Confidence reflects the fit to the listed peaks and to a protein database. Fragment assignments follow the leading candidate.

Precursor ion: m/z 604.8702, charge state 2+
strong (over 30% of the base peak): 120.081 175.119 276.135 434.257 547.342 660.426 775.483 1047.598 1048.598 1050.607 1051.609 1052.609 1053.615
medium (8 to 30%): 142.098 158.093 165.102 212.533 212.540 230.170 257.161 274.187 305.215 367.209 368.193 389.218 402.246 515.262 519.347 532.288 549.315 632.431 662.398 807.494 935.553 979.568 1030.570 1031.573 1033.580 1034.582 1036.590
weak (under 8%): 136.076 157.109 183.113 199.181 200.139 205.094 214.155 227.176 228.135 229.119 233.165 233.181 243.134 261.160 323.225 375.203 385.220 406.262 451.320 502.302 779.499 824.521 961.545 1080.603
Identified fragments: 175.119 [y(1) +R], 274.187 [y(2) +V], 402.246 [y(3) +Q], 549.315 [y(4) +F], 662.398 [y(5) +I], 775.483 [y(6) +L], 434.257 [b(1) +(tmtpro)-E], 547.342 [b(2) +L], 660.426 [b(3) +I], 807.494 [b(4) +F], 935.553 [b(5) +Q], 157.109 [y(1)-H2O], 158.093 [y(1)-NH3], 257.161 [y(2)-NH3], 385.220 [y(3)-NH3], 532.288 [y(4)-NH3], 406.262 [a(1)], 519.347 [a(2)], 632.431 [a(3)], 779.499 [a(4)], 199.181 [int. LI-CO], 200.139 [int. QV-CO], 227.176 [int. LI], 228.135 [int. QV], 233.165 [int. IF-CO], 261.160 [int. IF], 276.135 [int. FQ], 375.203 [int. FQV], 389.218 [int. IFQ], 502.302 [int. LIFQ], 120.081 [F immonium], 305.215 [cleaved tag]
Match: (tmtpro)-ELIFQVR 0.99
Modifications: a TMTpro tag on the N-terminus
Formula: C50[13C]7H94N12[15N]2O14
Calculated mass: 1207.7249 Da
Explained intensity: 54%
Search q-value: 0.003
Taxon: Rattus norvegicus
Order not fixed by the main ion series: none

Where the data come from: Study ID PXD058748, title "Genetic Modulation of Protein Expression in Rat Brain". Sample species: Rattus norvegicus. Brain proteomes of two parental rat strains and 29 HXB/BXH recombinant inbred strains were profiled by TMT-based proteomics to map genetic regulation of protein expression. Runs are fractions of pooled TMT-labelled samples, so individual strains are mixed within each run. The sample: material: whole brain. Protein cleavage by trypsin. These are HCD spectra acquired on Orbitrap Fusion.